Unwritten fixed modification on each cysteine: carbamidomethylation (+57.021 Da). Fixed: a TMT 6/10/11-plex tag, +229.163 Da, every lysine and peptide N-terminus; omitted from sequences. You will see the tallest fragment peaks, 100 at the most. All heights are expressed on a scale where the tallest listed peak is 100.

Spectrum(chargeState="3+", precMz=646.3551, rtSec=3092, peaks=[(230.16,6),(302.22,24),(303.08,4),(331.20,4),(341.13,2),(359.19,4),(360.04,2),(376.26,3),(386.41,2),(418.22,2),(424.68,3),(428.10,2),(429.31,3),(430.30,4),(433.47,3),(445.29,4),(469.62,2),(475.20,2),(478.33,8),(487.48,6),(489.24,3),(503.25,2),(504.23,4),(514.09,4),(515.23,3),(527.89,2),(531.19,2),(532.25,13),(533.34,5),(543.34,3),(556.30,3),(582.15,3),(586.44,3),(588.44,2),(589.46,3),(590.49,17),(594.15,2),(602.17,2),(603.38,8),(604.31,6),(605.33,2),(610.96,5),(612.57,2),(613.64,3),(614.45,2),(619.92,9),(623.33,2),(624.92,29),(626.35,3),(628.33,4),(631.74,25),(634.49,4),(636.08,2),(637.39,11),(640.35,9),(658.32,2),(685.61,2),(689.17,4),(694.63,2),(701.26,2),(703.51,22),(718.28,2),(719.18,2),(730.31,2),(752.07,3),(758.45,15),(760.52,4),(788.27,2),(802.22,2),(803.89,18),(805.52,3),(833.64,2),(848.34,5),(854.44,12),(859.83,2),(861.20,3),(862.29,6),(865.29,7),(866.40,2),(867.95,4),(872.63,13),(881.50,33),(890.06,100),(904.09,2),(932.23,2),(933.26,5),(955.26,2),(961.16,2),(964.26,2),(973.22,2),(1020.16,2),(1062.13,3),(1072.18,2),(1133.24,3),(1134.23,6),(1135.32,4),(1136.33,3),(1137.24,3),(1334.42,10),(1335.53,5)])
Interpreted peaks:
- y3+, 603.38
- y3++, 302.22
- y4+, 718.28
- y8++, 590.49
- y11++, 760.52
- y12++, 803.89
- b1+, 331.20
- b2+, 418.22
- b5+, 758.45
- b10+, 1334.42
- b12++, 881.50
- b6-H2O+, 854.44
- b7-H2O++, 478.33
- a3+, 504.23
- y2+ or b3+, 532.25
- y10++ or b11++, 703.51
- precursor-H2O+++, 640.35
- b10+ M+1, 1335.53
Interpretation: TSNPENTVFDAKR, probability 98%
Molecular formula: C78[13C]8H139N21[15N]2O27
Monoisotopic mass: 1936.0420 Da
Intensity explained: 34%
Bond coverage: 6 of 12
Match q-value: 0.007
Taxon: Homo sapiens
Neutral mass: 1936.043 Da

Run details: Species of origin: Homo sapiens. Conditions of this sample: run type: fraction series; material: hiPSC-derived pancreatic endocrine cells and adult pancreatic islets (mixed in TMT pool); extract: basic pH reversed-phase peptide fraction. Peptides were generated by digestion with trypsin. MS2 spectra: CID, acquired on Orbitrap Fusion. Fragment m/z values are accurate only to about 0.5.